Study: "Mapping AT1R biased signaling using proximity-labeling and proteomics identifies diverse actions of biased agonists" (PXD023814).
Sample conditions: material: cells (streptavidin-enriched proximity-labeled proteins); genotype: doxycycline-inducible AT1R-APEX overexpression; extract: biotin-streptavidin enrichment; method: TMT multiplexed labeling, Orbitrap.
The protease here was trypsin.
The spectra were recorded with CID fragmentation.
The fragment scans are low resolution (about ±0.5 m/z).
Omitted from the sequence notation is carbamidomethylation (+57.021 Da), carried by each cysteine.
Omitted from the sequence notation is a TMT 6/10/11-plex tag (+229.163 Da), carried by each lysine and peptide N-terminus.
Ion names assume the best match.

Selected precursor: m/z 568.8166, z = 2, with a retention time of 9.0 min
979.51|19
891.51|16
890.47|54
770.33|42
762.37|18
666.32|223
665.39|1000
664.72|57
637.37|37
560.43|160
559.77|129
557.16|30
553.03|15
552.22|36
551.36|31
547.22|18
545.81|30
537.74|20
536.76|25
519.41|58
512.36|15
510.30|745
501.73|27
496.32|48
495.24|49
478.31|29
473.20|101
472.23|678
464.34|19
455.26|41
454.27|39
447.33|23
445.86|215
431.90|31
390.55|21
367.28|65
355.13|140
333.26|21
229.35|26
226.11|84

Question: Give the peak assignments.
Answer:
* 367.28 = b1
* 445.86 = b6++
* 454.27 = y4-H2O
* 455.26 = y4-NH3
* 472.23 = y4
* 473.20 = y4 M+1
* 478.31 = b2-NH3
* 495.24 = b2
* 510.30 = b7++
* 552.22 = b3
* 553.03 = b3 M+1
* 559.77 = prec-H2O++
* 637.37 = a4
* 665.39 = b4
* 666.32 = b4 M+1
* 762.37 = b5
* 770.33 = y7
* 890.47 = b6
* 891.51 = b6 M+1

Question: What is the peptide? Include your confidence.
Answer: {"HQGLPQEV": "99%"}

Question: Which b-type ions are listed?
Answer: b1, b2, b3, b4, b5, b6 and b7.

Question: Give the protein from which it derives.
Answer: Alpha-S1-casein (CSN1S1, P02662, Bos taurus), residues 23 to 30.